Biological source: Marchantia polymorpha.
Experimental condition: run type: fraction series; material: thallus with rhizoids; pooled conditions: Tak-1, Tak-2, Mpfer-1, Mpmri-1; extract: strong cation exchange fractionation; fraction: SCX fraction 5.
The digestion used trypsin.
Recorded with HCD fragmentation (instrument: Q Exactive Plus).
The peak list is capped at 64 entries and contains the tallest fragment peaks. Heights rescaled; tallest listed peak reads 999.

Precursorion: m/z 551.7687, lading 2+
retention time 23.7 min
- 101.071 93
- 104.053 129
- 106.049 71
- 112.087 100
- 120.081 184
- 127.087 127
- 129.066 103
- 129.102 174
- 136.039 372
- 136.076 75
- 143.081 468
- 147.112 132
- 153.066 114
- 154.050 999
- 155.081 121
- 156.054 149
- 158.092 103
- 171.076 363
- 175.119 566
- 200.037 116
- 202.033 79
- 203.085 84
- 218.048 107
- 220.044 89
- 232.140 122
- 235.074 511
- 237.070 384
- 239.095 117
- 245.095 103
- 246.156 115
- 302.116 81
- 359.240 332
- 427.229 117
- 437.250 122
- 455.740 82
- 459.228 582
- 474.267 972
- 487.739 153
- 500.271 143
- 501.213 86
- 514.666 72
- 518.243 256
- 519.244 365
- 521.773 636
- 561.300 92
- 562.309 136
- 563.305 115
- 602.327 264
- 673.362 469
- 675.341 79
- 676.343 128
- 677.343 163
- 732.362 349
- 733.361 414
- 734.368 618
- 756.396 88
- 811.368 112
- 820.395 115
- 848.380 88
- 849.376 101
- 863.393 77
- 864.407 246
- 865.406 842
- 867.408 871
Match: GAGPM(ox)AQPTTR
Confidence in the match: confident
Chemical formula: C44H75N15O16S | Mass error: -0.8 ppm | Explained intensity: 26% | Bond coverage: 7 of 10 | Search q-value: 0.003
Fragment ions: a2 = 101.071, immonium M = 104.053, immonium R-NH3 = 112.087, b2 = 129.066, a3 = 158.092, y1 = 175.119, internal GPM(ox) = 302.116, y8-CH4SO++ = 427.229, y9-CH4SO++ = 455.740, y8++ = 459.228, y4 = 474.267, y9++ = 487.739, b6 = 501.213, y5 = 602.327, y6 = 673.362, y7-CH4SO = 756.396, y7 = 820.395